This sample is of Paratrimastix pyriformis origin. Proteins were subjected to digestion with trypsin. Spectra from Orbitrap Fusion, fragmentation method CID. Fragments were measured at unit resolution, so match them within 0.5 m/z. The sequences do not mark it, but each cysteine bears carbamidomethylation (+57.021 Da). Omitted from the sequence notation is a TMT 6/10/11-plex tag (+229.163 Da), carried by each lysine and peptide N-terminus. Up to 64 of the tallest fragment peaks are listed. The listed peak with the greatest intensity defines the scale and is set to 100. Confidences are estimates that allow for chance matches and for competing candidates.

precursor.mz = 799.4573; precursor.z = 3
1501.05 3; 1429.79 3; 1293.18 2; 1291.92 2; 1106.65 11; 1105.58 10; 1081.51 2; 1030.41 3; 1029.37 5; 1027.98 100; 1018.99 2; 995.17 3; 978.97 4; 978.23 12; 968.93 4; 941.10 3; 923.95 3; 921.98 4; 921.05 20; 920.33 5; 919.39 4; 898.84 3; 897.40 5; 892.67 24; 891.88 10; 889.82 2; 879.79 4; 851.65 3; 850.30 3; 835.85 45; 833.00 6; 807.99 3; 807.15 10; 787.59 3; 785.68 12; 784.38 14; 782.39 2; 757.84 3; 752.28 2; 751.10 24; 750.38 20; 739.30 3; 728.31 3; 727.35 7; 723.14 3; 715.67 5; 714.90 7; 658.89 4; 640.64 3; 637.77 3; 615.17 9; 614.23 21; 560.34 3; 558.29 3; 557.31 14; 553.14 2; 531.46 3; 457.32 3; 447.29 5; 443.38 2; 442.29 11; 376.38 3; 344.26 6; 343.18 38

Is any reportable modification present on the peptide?
No.

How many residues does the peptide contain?
Length: 21 residues.

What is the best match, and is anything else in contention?
1. LTSPFSGWPILALGLGDVPAR - 0.99

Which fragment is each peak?
ion	m/z
y3 or b1	343.18
y4	442.29
y4 iso1	443.38
y5	557.31
y5 iso1	558.29
y6	614.23
y6 iso1	615.17
b11²⁺	714.90
y7	727.35
y7 iso1	728.31
y14²⁺	739.30
b12²⁺	750.38
y8	784.38
b13²⁺	807.15
b14²⁺	835.85
b15²⁺	891.88
y9	897.40
b7	919.39
b17²⁺	978.23
y20²⁺ or b18²⁺	1027.98
y11	1081.51
b8	1105.58

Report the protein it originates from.
Uncharacterized protein (PAPYR_8391, A0ABQ8UEX9), residues 500 to 520.

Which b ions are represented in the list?
b7, b8, b11, b12, b13, b14, b15 and b17.

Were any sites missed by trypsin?
There are none.